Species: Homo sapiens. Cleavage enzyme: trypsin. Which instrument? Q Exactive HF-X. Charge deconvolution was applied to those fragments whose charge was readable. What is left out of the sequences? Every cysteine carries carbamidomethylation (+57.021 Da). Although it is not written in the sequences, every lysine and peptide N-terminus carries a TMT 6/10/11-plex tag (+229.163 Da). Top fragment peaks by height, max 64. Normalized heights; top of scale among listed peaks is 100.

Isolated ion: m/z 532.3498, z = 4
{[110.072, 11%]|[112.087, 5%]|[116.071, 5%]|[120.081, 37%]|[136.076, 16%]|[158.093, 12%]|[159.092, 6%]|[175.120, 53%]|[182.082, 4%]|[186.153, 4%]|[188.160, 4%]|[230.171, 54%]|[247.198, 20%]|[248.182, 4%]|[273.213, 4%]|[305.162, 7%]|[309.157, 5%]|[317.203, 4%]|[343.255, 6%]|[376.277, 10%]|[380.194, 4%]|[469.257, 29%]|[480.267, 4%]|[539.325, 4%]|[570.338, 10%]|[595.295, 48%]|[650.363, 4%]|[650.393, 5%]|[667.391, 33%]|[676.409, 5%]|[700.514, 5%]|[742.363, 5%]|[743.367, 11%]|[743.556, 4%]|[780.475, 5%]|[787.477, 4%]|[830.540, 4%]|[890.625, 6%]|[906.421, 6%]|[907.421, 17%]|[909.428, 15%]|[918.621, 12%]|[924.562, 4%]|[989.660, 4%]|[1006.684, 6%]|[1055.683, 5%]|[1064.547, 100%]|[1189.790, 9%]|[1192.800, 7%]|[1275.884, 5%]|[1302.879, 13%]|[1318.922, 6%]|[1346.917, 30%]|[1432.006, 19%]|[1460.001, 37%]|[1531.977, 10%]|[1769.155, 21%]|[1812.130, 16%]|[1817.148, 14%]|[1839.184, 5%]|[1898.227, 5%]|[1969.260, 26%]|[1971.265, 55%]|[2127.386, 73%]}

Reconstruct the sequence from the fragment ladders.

The 4+ precursor ion, m/z 532.3498, has neutral mass 2125.370 Da.

Beginning at water plus a proton (19.018), read the y ions from the C-terminus:
y1 175.120: +156.102 = R
y ion 570.338: +395.218 = residues not identified by this step
y ion 667.391: +97.053 = P
y ion 780.475: +113.084 = L/I
From the final y ion to the whole peptide (MH+): 1345.90 = residues not identified by this step

From a start of one proton (1.007), the b ions read from the N-terminal end:
b1 343.255: +342.248 = L/I with the terminal +229.16
b2 700.514: +357.259 = K(+229.16)
b4 918.621: +218.107 = a gap (could be A + F, in either order)
b5 989.660: +71.039 = A
b6 1346.917: +357.257 = K(+229.16)
b7 1460.001: +113.084 = L/I
b ion 1839.184: +379.183 = residues not identified by this step
MH+ - H2O - last b ion: 269.18 = a gap (could be L/I + R, in either order)

Between the cleavages of b 1839.184 and y 570.338, by the precursor mass: 282.14 = residues not identified by this step
Between the cleavages of b 1839.184 and y 175.120, by the precursor mass: 113.08 = L/I

That gives LK<gap 218.107>AKLP<gap 282.14>LR; these steps do not settle the rest. Mass does not tell L from I, so L stands for either.

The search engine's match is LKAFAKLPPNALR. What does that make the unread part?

Gap 218.107 -> AF (218.106)
Gap 282.14 -> PNA (282.133)
Total: 2125.371 Da calculated, 2125.370 Da from the precursor.

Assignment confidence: 99%
Fragment ions: 112.087 (imm. R-NH3) | 120.081 (imm. F) | 158.093 (y1-NH3) | 175.120 (y1) | 230.171 (tag ion) | 309.157 (internal PPN) | 343.255 (b1) | 380.194 (internal PPNA) | 570.338 (y5) | 650.363 (y6-NH3) | 667.391 (y6) | 700.514 (b2) | 743.556 (a3) | 780.475 (y7) | 890.625 (a4) | 918.621 (b4) | 989.660 (b5) | 1318.922 (a6) | 1346.917 (b6) | 1432.006 (a7) | 1460.001 (b7) | 1839.184 (b11)